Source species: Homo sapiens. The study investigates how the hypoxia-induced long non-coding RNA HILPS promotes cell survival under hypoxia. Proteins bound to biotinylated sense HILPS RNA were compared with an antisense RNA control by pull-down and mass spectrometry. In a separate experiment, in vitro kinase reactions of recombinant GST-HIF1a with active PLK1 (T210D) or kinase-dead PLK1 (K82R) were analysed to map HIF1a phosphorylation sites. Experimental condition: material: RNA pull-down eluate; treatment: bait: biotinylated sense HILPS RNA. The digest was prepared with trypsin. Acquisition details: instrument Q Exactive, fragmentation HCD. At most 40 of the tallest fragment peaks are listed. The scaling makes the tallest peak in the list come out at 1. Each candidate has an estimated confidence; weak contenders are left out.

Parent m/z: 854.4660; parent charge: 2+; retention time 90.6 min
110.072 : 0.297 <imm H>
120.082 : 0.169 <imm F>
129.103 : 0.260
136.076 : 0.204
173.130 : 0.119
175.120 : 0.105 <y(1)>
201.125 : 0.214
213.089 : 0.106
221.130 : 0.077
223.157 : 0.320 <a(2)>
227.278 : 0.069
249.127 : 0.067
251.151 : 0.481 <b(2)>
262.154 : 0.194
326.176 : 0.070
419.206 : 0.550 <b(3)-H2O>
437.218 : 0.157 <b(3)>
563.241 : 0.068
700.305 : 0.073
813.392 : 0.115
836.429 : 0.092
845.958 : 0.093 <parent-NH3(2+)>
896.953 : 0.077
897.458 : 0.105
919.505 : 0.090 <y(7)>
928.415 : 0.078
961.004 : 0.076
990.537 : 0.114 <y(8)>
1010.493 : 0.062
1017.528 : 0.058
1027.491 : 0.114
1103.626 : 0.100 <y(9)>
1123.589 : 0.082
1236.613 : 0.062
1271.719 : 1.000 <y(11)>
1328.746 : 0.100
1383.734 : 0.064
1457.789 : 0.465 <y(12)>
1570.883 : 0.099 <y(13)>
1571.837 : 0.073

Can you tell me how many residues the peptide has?
It contains 14 residues.

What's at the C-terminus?
Arginine, symbol R.

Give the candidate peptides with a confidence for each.
HLE[+57.0215]PALAFQLELNR
Chance of being right: 90%